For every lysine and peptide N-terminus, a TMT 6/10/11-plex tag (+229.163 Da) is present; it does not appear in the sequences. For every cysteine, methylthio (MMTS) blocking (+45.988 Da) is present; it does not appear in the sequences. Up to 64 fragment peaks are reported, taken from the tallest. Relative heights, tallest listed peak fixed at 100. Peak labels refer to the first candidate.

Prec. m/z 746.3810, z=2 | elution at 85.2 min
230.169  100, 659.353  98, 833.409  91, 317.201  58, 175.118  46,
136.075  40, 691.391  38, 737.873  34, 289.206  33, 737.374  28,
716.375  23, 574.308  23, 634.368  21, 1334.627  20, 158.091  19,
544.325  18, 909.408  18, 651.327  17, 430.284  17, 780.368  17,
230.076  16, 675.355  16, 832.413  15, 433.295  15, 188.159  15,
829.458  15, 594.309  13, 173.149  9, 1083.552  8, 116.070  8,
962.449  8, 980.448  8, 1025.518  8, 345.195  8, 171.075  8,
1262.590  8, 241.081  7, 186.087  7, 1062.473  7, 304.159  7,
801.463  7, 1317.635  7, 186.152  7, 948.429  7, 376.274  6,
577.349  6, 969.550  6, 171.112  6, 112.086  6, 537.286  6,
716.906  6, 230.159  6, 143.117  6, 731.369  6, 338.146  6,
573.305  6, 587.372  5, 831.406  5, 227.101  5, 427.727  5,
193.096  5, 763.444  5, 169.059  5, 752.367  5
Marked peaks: y(1) +R = 175.12, y(2) +E = 304.16, y(8) = 833.41, y(9) +D = 948.43, y(10) +N = 1062.47, b(1) +S = 317.20, b(2) +L = 430.28, b(3) +N = 544.33, b(4) +D = 659.35, b(5) +G = 716.38, b(6) +L = 829.46, b(11) = 1317.64, y(1)-NH3 = 158.09, b(9)-H2O = 1083.55, a(1) = 289.21, a(6) = 801.46, p-H2O++ = 737.37, p-NH3++ = 737.87, int(GL-CO) = 143.12, int(GL) = 171.11, int(GQ) = 186.09, int(ND) = 230.08, immonium R-NH3 = 112.09, whole tag = 230.17
Interpretation: SLNDGLGQSSER, almost certain, 99%
Modified residues: only the fixed ones | Molecular formula: C57[13C]4H103N18[15N]O24 | Calculated monoisotopic mass: 1490.7528 Da | Precursor error: -3.6 ppm | Matched intensity: 60% | Cleavages seen: 8 of 11 | Neutral mass: 1490.747 Da

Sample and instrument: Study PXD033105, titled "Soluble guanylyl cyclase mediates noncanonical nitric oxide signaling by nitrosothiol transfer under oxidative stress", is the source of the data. Species listed for the study: Mus musculus and Rattus norvegicus. Enzymatic digestion was performed using trypsin. Instrument | Q Exactive HF.